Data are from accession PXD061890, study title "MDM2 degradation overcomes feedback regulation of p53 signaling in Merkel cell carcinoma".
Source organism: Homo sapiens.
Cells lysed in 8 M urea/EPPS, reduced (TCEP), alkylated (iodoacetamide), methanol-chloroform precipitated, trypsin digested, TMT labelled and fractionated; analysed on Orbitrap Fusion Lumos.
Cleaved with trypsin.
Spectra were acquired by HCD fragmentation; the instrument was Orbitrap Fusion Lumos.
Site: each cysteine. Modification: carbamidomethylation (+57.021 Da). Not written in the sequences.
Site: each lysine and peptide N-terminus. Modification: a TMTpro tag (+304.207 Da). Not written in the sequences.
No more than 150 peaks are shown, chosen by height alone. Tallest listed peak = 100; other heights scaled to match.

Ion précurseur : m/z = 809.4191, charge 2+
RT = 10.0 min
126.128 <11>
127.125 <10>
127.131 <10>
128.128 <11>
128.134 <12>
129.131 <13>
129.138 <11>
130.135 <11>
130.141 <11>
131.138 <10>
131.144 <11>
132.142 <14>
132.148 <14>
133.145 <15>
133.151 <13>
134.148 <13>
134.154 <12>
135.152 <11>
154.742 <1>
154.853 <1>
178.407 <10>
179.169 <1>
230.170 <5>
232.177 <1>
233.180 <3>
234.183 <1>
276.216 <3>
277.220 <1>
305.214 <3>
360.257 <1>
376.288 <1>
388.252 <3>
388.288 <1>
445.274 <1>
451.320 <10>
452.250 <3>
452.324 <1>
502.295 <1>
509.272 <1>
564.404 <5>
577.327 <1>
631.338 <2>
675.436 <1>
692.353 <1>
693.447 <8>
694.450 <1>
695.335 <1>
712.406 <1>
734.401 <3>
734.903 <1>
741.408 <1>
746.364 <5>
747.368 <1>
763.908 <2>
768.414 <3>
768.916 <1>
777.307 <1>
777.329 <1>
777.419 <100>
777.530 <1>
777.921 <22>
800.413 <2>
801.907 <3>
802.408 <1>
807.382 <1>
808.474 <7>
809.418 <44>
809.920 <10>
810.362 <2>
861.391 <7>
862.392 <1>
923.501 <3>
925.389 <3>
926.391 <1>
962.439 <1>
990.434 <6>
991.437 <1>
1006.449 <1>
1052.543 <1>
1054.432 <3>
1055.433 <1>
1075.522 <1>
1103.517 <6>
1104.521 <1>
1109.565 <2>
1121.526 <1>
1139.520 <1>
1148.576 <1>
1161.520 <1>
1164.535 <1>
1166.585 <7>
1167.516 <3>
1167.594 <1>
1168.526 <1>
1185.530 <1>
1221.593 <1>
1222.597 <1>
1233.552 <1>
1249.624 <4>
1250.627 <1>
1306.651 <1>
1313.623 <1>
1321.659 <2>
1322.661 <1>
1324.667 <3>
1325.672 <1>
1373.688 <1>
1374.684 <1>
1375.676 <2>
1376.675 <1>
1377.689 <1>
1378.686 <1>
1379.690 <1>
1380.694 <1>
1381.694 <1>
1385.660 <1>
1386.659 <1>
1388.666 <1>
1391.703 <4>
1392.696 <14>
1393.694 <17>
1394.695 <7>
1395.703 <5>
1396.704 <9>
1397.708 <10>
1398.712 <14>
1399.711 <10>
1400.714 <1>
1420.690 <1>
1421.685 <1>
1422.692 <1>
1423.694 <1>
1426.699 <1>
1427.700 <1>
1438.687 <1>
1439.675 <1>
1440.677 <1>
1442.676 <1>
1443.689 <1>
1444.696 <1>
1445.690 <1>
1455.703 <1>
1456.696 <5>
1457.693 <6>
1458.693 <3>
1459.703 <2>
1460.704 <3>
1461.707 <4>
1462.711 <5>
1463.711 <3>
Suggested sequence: M[Oxidation]GGEDDELK
P(correct): 0.99
Alternatives: none
Mods: oxidation on M1
Elemental formula: C55[13C]14H114N12[15N]4O25S
Matched intensity: 69%
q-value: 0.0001
Species: Homo sapiens
Residues the ladder does not order: none
Assigned peaks: 777.42 is parent-CH4SO²⁺; 809.42 is parent²⁺; 777.92 is parent-CH4SO²⁺+i; 133.15 is tag reporter; 132.14 is tag reporter; 132.15 is tag reporter; 129.13 is tag reporter; 134.15 is tag reporter; 133.15 is tag reporter; 134.15 is tag reporter; 128.13 is tag reporter; 135.15 is tag reporter; 128.13 is tag reporter; 130.14 is tag reporter; 130.14 is tag reporter; 131.14 is tag reporter; 129.14 is tag reporter; 126.13 is tag reporter; 131.14 is tag reporter; 127.13 is tag reporter; 127.13 is tag reporter; 809.92 is parent²⁺+i; 451.32 is y1; 693.45 is y3; 1166.59 is y8; 861.39 is b6-CH4SO; 1103.52 is b8-CH4SO; 990.43 is b7-CH4SO; 746.36 is b5-CH4SO; 564.40 is y2; 305.21 is cleaved tag; 925.39 is b6; 452.25 is b1; 923.50 is y5; 1054.43 is b7; 1167.52 is b8; 800.41 is parent-H2O²⁺; 1109.57 is y7; 631.34 is b4-CH4SO; 1167.59 is y8+i; 675.44 is y3-H2O; 1052.54 is y6; 695.34 is b4; 1104.52 is b8-CH4SO+i; 991.44 is b7-CH4SO+i; 694.45 is y3+i; 862.39 is b6-CH4SO+i; 1168.53 is b8+i; 452.32 is y1+i; 445.27 is b2-CH4SO; 1139.52 is a8; 509.27 is b2; 502.30 is b3-CH4SO; 1148.58 is y8-H2O; 1055.43 is b7+i; 926.39 is b6+i; 747.37 is b5-CH4SO+i